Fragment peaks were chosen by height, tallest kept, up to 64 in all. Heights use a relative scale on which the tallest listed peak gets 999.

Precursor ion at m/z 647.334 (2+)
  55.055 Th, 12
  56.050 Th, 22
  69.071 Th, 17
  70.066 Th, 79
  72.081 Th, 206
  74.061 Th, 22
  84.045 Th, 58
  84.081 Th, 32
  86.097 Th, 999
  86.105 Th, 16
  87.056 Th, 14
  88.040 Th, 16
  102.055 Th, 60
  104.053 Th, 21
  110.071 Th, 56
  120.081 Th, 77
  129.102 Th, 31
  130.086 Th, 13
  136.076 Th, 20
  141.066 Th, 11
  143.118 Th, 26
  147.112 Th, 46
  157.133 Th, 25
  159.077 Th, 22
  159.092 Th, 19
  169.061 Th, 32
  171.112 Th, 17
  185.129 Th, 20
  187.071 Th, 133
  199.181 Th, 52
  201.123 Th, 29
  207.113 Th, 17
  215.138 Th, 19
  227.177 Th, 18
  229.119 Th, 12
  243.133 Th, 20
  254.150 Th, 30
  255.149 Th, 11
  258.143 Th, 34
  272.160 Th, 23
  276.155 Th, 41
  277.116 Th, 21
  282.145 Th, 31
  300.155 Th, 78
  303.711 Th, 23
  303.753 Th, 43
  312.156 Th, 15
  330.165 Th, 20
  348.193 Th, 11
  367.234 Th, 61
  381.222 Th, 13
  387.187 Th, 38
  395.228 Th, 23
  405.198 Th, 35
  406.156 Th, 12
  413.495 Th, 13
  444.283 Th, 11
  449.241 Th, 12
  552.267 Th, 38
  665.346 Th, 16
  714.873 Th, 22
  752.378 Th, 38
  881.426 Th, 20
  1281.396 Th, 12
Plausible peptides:
1. EGLIESLFEEK (confidence 99%)
Chemical formula: C58H92N12O21 | Calculated mass: 1292.6500 Da | Explained intensity: 71% | Bonds covered: 9 of 10 | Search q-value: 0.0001 | Source protein: Exopolyphosphatase (FTRO_0041490, A0A3F3H3A6) | Precursor neutral mass: 1292.653 Da
Labelled peaks: 147.112 -> y1 +K, 276.155 -> y2 +E, 405.198 -> y3 +E, 552.267 -> y4 +F, 665.346 -> y5 +L, 752.378 -> y6 +S, 881.426 -> y7 +E, 187.071 -> b2 +EG, 300.155 -> b3 +L, 129.102 -> y1-H2O, 130.086 -> y1-NH3, 258.143 -> y2-H2O, 387.187 -> y3-H2O, 169.061 -> b2-H2O, 282.145 -> b3-H2O, 395.228 -> b4-H2O, 102.055 -> a1, 159.077 -> a2, 272.160 -> a3, 143.118 -> int GL-CO, 171.112 -> int GL, 199.181 -> int LI-CO, 201.123 -> int SL, 215.138 -> int IE-CO, 227.177 -> int LI, 243.133 -> int IE, 277.116 -> int FE, 312.156 -> int IES-H2O, 330.165 -> int IES, 348.193 -> int SLF, 84.045 -> E-H2O immonium, 84.081 -> K-NH3 immonium, 86.097 -> L/I immonium, 120.081 -> F immonium

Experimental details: The material is from Fructobacillus tropaeoli. Digestion was done with trypsin. Acquisition: HCD on Q Exactive HF.